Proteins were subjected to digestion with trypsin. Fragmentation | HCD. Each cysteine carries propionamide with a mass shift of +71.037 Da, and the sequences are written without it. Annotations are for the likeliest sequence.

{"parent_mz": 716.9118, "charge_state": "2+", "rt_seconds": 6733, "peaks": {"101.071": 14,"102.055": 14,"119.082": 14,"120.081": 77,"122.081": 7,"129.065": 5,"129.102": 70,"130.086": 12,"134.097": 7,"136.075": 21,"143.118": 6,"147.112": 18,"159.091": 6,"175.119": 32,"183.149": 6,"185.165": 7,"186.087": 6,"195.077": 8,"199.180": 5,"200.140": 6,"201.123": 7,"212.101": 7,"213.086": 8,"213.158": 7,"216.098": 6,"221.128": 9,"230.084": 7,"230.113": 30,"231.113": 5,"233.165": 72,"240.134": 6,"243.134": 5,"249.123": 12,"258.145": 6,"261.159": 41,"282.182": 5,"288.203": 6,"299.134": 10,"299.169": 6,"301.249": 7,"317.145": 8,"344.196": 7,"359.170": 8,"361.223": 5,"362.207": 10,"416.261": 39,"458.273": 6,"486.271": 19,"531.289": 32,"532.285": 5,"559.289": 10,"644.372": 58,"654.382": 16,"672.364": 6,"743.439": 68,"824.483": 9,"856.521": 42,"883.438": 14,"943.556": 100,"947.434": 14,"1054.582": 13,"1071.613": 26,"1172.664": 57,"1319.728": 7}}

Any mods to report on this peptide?
No.

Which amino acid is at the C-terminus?
R = arginine.

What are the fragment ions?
{"943.556": "y8", "120.081": "imm. F", "233.165": "a2", "743.439": "y6", "644.372": "y5", "1172.664": "y10", "856.521": "y7", "261.159": "b2", "416.261": "y3", "531.289": "y4", "175.119": "y1", "230.113": "internal-TQ", "1071.613": "y9", "101.071": "imm. Q", "1054.582": "y9-NH3", "249.123": "internal-FT", "362.207": "b3", "559.289": "b5-H2O", "299.134": "internal-TQS-H2O", "221.128": "internal-FT-CO", "317.145": "internal-TQS", "1319.728": "y11", "212.101": "internal-TQ-H2O", "213.158": "internal-LV", "344.196": "b3-H2O", "185.165": "internal-LV-CO", "201.123": "internal-SL", "672.364": "b6-H2O", "216.098": "internal-QS", "288.203": "y2", "231.113": "internal-FT-H2O"}

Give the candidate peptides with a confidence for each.
IFTQSLVLDQLR
Estimated confidence: 0.99

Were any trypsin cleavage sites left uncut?
It has none.

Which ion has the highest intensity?
Ion: y8. m/z: 943.556. Corresponds to the last 8 residues (SLVLDQLR), charge 1+.

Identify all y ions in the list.
y1, y2, y3, y4, y5, y6, y7, y8, y9, y10 and y11.